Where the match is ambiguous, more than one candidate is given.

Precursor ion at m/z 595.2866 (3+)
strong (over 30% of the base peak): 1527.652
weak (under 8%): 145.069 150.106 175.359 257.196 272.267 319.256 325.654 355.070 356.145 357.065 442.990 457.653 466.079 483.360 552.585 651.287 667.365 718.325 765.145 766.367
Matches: {"KKPEEEGSAHQDTAEK": "60%"}
Marked peaks: 651.287 is y12++, 1527.652 is y14, 552.585 is y15+++, 257.196 is b2, 356.145 is int PEE

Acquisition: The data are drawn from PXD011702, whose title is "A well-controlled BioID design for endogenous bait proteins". The sample originates from Homo sapiens. Sample conditions: strain: HCT116; material: cells; treatment: doxorubicin and biotin; dose: doxorubicin 1 µM; biotin 50 µM; time: 24 h; medium: McCoy's 5A with dialyzed FBS; extract: streptavidin enrichment of biotinylated proteins. Proteins were subjected to digestion with trypsin. Instrument = Q Exactive. Multiply charged fragments may be listed at their singly charged m/z, since the data were charge-deconvoluted.